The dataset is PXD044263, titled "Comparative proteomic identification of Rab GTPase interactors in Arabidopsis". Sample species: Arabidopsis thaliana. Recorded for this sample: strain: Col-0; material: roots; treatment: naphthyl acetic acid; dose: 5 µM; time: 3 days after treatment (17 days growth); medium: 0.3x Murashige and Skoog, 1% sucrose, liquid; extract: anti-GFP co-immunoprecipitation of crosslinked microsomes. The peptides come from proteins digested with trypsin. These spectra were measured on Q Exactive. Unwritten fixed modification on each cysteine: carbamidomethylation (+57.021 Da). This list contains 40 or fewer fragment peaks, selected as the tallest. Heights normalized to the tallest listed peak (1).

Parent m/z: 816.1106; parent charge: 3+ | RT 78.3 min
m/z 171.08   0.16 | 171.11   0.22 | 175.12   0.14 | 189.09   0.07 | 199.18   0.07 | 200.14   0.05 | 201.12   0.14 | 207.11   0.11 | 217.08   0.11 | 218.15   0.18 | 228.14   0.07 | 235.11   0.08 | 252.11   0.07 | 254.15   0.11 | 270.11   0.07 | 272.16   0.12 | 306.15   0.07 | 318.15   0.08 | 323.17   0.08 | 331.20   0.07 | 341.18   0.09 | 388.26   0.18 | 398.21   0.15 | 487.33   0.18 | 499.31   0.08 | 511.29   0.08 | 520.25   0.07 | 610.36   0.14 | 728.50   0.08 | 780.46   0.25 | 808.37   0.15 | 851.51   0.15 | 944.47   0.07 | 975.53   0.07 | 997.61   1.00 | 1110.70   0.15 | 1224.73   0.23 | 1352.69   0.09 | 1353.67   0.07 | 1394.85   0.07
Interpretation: GLTSFAASESTGLNLPGDKIVGLAK [good, 90%]
Modifications: none
Error: -0.6 ppm
Share of listed intensity explained: 72%
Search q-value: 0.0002
Observed mass: 2445.310 Da
Order taken from the database: G1-L2, S4-T11, G12-L13, P16-D18, K19-I20, G22-L23, A24-K25
Labelled peaks:
ion	m/z
int(TS-18)	171.08
b2	171.11
int(TS)	189.09
y2-18	200.14
y2-17	201.12
int(SF-28)	207.11
int(SE)	217.08
y2	218.15
int(LN)	228.14
int(SF)	235.11
b3-18	254.15
int(PGD)	270.11
b3	272.16
int(SFA)	306.15
b4-18	341.18
y4	388.26
int(PGDK)	398.21
y5	487.33
y10^2	499.31
int(PGDKIV)	610.36
y7	728.50
y10	997.61
y11	1110.70
y12	1224.73
y14	1394.85